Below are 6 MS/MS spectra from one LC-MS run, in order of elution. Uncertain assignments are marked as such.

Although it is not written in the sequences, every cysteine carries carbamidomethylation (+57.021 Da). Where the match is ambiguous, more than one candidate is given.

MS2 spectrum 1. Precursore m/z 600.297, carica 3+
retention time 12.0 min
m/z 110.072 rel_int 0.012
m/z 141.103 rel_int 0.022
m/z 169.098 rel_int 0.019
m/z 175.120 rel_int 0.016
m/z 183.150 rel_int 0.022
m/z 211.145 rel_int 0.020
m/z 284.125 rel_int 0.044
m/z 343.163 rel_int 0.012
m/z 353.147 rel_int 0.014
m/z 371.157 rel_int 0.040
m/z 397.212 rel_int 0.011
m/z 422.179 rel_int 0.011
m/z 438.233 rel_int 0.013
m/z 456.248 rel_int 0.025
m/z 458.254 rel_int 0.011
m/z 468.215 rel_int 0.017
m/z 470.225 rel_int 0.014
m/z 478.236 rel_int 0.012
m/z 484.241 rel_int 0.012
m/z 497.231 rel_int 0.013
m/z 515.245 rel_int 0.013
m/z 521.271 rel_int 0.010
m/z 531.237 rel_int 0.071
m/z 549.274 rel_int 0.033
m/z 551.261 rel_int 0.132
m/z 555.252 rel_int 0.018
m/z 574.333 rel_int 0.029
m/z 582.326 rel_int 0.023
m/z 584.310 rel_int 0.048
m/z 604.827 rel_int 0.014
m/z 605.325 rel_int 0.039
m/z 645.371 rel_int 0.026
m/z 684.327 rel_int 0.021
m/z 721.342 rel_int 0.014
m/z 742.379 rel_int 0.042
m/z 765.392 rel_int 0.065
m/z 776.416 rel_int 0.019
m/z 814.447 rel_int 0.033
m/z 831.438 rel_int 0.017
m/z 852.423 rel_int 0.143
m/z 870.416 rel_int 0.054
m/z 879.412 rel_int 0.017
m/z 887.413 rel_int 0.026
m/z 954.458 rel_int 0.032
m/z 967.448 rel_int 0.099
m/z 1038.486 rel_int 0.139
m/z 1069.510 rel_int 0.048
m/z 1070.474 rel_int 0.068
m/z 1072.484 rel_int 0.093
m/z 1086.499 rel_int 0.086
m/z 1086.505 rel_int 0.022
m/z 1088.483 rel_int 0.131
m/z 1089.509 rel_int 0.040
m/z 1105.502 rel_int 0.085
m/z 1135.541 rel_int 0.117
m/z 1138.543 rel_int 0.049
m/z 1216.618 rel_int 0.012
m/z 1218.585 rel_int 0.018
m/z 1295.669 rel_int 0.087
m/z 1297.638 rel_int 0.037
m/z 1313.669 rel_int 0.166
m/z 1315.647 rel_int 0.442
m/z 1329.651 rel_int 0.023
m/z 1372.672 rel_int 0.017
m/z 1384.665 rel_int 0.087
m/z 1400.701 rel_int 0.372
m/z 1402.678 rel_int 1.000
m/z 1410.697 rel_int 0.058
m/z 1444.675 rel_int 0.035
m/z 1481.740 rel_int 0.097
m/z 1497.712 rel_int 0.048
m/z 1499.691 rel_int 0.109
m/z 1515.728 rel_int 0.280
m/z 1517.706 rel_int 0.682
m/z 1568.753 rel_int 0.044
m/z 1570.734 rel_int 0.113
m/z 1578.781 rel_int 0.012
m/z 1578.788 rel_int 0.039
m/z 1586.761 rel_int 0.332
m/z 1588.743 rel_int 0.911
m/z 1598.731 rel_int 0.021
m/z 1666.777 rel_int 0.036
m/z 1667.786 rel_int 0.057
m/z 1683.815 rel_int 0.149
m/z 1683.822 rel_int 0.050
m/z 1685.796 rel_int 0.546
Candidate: no reliable match

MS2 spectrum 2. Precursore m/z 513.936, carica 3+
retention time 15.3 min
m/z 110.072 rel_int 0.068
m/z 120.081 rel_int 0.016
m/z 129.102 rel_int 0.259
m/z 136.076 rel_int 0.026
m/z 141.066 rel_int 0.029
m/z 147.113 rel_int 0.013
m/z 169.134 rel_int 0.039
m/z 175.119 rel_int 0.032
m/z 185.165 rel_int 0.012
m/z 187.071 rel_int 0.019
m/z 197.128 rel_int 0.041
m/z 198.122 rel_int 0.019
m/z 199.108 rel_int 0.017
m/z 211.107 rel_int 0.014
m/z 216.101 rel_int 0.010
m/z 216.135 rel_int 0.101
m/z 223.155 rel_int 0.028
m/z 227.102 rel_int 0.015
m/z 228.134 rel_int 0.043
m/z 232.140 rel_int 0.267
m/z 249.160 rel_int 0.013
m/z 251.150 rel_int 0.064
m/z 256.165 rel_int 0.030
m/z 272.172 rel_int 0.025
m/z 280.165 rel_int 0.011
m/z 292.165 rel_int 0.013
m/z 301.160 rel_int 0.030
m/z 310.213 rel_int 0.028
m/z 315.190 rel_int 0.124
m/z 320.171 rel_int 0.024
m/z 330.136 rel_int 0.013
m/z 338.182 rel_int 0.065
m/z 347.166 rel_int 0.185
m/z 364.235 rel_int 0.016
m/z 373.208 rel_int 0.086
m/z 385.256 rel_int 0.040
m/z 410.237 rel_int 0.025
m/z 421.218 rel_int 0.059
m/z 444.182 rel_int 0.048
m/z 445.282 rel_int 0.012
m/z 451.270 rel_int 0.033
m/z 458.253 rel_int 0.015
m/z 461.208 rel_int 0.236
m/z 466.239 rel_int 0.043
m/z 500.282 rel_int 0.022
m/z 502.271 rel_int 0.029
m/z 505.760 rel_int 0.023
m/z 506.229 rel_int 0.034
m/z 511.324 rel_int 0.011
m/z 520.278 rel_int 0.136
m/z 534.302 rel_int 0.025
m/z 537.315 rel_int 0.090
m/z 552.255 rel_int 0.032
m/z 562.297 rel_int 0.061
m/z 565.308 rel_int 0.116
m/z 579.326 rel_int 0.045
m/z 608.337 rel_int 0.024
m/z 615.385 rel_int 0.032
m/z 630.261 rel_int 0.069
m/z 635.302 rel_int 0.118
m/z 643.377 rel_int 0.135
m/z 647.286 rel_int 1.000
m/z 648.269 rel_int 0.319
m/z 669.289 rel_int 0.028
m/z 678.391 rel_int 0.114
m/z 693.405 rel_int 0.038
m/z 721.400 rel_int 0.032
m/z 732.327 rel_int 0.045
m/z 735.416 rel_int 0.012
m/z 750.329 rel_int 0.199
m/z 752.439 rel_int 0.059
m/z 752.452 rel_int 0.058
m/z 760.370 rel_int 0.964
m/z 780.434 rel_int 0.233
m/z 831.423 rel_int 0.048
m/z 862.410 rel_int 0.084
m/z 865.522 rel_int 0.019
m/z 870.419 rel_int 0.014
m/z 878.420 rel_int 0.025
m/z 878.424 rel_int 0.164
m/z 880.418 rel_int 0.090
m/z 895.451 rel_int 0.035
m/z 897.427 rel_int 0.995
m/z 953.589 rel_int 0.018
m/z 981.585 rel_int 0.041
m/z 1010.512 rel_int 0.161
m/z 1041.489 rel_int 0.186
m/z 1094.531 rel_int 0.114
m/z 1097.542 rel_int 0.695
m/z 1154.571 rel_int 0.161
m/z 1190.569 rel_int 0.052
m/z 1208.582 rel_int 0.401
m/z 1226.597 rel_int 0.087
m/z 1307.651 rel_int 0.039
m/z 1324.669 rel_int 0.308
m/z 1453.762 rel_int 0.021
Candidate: SKVQSLHLWNN(deam)GR (90%)
Modifications: deamidation on N11
Theoretical neutral mass: 1538.7954 Da
Explained intensity: 62%
Peak annotations: 110.072 [immonium H], 175.119 [y1], 198.122 [b2-H2O], 199.108 [b2-NH3], 216.135 [b2], 223.155 [internal LH-CO], 228.134 [internal VQ], 232.140 [y2], 251.150 [internal LH], 320.171 [internal SLH-H2O], 330.136 [y3-NH3], 338.182 [internal SLH], 347.166 [y3], 364.235 [internal LHL], 444.182 [y4-NH3], 461.208 [y4], 466.239 [internal QSLH], 505.760 [y8++], 630.261 [y5-NH3], 643.377 [b6], 647.286 [y5], 752.439 [a7], 760.370 [y6], 780.434 [b7], 897.427 [y7], 1010.512 [y8], 1097.542 [y9], 1208.582 [y10-NH3], 1307.651 [y11-NH3], 1324.669 [y11]

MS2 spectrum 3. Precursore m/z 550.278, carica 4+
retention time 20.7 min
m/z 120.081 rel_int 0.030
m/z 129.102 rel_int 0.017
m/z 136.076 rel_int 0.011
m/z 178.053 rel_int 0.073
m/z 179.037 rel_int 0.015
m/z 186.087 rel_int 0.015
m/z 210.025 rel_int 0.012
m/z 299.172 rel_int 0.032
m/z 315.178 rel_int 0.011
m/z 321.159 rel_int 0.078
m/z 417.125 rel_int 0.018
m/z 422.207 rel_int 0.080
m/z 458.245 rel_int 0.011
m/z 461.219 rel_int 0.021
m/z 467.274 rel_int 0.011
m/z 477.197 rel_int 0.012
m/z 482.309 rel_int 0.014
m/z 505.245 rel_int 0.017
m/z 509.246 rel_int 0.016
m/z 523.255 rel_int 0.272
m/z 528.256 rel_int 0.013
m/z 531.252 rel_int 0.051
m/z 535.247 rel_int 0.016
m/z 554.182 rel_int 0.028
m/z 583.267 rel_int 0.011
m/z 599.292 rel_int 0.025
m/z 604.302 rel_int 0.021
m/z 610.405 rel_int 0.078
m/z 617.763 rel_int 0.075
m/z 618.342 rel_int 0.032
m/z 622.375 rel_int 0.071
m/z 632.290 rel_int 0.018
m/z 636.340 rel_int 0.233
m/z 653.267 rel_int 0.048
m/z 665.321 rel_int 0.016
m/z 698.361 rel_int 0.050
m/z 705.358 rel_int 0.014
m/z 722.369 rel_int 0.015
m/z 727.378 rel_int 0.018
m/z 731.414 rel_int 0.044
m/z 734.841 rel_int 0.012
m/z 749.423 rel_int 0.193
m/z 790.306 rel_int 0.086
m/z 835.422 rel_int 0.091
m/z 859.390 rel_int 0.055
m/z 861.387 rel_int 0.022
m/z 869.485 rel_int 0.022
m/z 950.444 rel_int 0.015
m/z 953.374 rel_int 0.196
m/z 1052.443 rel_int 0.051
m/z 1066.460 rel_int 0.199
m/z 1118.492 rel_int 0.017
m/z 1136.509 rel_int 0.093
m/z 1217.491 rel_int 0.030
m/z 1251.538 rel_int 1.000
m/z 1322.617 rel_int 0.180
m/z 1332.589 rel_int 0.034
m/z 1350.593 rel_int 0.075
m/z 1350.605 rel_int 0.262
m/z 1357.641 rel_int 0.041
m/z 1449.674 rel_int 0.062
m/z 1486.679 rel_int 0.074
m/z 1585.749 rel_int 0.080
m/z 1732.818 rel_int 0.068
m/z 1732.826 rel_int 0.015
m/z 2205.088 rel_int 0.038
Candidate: GFFLFVEGGRIDHGHHESR at M+1 (70%)
Peak annotations: 120.081 [immonium F], 528.256 [y4], 535.247 [y9-H2O++], 665.321 [y5], 734.841 [y13-H2O++], 835.422 [b15++], 859.390 [y7], 1357.641 [y12], 1486.679 [y13], 1585.749 [y14], 1732.826 [y15]

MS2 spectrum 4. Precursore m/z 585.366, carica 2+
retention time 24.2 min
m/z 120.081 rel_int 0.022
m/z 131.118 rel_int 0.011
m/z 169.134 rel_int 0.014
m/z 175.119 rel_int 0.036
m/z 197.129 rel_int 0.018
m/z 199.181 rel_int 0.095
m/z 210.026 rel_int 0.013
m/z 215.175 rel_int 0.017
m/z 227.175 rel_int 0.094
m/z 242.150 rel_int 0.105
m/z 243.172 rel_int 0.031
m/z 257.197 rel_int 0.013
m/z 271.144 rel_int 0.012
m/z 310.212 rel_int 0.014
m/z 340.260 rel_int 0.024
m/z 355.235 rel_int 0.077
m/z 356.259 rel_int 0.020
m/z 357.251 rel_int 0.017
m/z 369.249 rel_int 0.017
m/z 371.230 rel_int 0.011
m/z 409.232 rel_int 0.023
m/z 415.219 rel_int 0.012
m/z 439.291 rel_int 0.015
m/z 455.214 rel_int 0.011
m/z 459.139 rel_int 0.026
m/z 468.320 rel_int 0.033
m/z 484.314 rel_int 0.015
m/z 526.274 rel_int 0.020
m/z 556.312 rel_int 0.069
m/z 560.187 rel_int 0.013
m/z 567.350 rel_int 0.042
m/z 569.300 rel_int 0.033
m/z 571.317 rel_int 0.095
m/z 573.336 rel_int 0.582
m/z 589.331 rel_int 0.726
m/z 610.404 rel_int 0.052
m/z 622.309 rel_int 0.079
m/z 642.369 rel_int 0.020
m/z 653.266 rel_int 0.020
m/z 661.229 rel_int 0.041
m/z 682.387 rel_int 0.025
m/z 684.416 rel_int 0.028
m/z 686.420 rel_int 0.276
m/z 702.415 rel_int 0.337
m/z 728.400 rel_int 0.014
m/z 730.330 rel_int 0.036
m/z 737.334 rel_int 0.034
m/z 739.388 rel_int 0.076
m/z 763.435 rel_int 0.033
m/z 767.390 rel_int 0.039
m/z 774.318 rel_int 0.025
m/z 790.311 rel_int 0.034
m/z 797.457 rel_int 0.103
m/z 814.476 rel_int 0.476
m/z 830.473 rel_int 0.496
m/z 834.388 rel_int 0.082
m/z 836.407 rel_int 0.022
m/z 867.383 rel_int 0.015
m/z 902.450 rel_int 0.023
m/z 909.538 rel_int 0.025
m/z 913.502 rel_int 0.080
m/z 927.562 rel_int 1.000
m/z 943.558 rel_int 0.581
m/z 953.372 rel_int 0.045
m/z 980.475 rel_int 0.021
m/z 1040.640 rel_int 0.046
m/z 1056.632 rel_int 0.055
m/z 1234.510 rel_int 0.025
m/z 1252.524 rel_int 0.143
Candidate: LLLQIP(ox)STIR (55%)
Peak annotations: 175.119 [y1], 199.181 [a2], 227.175 [b2], 340.260 [b3], 355.235 [internal LLQ], 415.219 [internal IP(ox)ST], 468.320 [b4], 571.317 [y5-H2O], 589.331 [y5], 702.415 [y6], 830.473 [y7], 943.558 [y8], 1056.632 [y9]

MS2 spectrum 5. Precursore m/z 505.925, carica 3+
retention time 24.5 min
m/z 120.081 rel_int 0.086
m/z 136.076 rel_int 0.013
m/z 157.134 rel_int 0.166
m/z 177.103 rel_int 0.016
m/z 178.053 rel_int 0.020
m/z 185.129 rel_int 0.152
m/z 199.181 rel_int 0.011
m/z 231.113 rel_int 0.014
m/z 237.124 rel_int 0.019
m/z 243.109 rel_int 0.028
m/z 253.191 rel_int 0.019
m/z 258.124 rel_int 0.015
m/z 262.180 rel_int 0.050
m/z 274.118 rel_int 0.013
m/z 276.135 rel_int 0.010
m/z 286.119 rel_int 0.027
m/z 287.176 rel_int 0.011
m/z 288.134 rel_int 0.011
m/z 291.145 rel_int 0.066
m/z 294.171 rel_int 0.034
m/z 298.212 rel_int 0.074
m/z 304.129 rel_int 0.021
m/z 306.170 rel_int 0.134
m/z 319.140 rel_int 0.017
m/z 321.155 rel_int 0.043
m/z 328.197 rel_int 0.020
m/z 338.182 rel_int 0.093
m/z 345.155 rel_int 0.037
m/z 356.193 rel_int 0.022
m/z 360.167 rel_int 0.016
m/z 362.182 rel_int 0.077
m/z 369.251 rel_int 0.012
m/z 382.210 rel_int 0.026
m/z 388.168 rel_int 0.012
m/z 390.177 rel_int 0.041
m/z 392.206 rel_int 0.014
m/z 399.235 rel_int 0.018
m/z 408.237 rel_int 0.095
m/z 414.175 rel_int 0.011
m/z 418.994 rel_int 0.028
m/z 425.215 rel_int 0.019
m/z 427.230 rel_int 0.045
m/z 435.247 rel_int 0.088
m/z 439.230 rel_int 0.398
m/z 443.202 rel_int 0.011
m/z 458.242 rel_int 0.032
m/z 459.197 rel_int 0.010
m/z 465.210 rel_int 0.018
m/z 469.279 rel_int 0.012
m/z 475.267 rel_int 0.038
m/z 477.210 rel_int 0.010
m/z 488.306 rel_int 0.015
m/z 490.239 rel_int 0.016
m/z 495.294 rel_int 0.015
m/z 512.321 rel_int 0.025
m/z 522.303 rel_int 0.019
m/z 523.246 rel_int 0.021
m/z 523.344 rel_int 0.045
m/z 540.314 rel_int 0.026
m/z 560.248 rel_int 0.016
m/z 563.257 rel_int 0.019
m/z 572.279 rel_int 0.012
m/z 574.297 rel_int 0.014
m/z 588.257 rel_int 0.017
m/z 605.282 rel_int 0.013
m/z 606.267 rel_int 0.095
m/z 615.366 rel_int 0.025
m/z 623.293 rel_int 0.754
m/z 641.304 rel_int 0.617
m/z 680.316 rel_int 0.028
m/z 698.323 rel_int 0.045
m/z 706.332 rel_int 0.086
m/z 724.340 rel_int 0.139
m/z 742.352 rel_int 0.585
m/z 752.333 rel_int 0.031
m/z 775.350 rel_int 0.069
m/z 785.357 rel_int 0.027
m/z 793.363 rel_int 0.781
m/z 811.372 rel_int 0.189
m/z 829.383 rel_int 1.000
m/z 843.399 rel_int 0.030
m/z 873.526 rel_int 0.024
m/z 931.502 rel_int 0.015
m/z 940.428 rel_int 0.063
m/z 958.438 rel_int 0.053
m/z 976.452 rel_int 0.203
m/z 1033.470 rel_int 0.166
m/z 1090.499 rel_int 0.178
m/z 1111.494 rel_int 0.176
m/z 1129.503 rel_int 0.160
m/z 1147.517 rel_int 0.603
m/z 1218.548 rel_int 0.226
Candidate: ALLAGGGFSTW(ox)TYR (90%)
Modifications: oxidation on W11
Theoretical neutral mass: 1514.7518 Da
Explained intensity: 68%
Peak annotations: 120.081 [immonium F], 136.076 [immonium Y], 157.134 [a2], 185.129 [b2], 243.109 [internal AGGG], 276.135 [internal TW(ox)-CO], 286.119 [internal TW(ox)-H2O], 298.212 [b3], 304.129 [internal TW(ox)], 319.140 [internal GGGF], 321.155 [y4++], 338.182 [y2], 369.251 [b4], 439.230 [y3], 512.321 [a7], 522.303 [b7-H2O], 540.314 [b7], 623.293 [y4-H2O], 641.304 [y4], 724.340 [y5-H2O], 742.352 [y5], 811.372 [y6-H2O], 829.383 [y6], 958.438 [y7-H2O], 976.452 [y7], 1033.470 [y8], 1090.499 [y9], 1129.503 [y10-H2O], 1147.517 [y10], 1218.548 [y11]

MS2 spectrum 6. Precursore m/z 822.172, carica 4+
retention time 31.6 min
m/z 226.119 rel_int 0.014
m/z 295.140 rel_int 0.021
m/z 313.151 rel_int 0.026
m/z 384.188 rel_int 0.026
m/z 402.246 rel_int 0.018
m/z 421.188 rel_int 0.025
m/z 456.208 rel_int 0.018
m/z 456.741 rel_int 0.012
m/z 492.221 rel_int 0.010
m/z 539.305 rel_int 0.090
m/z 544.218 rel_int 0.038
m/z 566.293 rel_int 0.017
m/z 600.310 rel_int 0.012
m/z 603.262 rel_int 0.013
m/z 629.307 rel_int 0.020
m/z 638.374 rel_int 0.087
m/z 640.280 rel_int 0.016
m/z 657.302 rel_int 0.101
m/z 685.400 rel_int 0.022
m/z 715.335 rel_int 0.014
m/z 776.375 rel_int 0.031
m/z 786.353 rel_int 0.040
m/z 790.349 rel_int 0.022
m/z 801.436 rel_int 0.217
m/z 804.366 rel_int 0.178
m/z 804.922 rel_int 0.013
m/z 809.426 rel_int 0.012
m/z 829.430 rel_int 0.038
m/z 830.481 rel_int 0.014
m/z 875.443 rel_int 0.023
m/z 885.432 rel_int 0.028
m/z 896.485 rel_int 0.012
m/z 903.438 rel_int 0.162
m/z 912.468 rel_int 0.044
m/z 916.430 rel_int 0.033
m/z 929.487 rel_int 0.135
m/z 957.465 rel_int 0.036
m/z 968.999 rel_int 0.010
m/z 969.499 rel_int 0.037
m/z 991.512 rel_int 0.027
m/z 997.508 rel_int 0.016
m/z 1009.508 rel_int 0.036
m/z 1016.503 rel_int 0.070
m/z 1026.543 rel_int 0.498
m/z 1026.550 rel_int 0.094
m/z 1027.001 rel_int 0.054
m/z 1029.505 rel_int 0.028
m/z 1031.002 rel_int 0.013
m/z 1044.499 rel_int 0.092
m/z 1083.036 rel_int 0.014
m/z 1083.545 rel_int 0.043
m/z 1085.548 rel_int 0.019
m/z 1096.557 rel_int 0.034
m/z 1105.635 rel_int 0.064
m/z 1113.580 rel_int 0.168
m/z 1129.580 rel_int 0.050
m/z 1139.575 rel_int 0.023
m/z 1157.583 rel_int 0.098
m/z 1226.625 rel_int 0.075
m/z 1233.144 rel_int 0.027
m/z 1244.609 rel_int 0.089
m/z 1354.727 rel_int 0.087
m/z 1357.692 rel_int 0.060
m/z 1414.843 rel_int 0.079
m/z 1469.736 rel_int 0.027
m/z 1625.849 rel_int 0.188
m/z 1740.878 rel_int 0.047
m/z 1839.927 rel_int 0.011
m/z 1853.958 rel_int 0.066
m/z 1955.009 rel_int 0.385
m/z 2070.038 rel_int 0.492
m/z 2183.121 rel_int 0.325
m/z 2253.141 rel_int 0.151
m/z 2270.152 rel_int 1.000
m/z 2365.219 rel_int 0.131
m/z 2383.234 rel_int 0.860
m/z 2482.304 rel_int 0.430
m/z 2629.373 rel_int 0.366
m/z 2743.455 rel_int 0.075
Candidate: PSQACLFVLSLDTLDRDQLSPQYVHNLR (99%)
Modifications: only the fixed ones
Theoretical neutral mass: 3284.6612 Da
Explained intensity: 79%
Peak annotations: 226.119 [internal PQ], 295.140 [b3-H2O], 313.151 [b3], 384.188 [b4], 402.246 [y3], 421.188 [internal CLF], 456.741 [y7-NH3++], 539.305 [y4], 544.218 [b5], 629.307 [a6], 638.374 [y5], 640.280 [b6-NH3], 657.302 [b6], 776.375 [a7], 786.353 [b7-H2O], 801.436 [y6], 804.366 [b7], 804.922 [y13-NH3++], 875.443 [a8], 885.432 [b8-H2O], 903.438 [b8], 912.468 [y7-NH3], 929.487 [y7], 968.999 [y16-H2O++], 969.499 [y16-NH3++], 1026.550 [y8], 1027.001 [y17-NH3++], 1083.545 [y18-NH3++], 1085.548 [b10-H2O], 1096.557 [y9-NH3], 1113.580 [y9], 1233.144 [y21-NH3++], 1354.727 [y11], 1469.736 [y12], 1625.849 [y13], 1740.878 [y14], 1853.958 [y15], 1955.009 [y16], 2070.038 [y17], 2183.121 [y18], 2253.141 [y19-NH3], 2270.152 [y19], 2365.219 [y20-H2O], 2383.234 [y20], 2482.304 [y21], 2629.373 [y22]

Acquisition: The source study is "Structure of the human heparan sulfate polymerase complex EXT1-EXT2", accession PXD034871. The sample was prepared from Homo sapiens. Quality control of a purified recombinant human EXT1-EXT2 heparan sulfate polymerase complex, secreted from FreeStyle 293-F cells, before cryo-EM structure determination. A single proteomic run of the purified protein was made to confirm its composition. Experimental condition: strain: FreeStyle 293-F; material: purified recombinant protein complex (EXT1-EXT2); genotype: co-expression of N-terminally truncated EXT1 and EXT2 (His-tagged, secreted); extract: in-gel trypsin digest. enzyme=trypsin. The measurements were made on Q Exactive.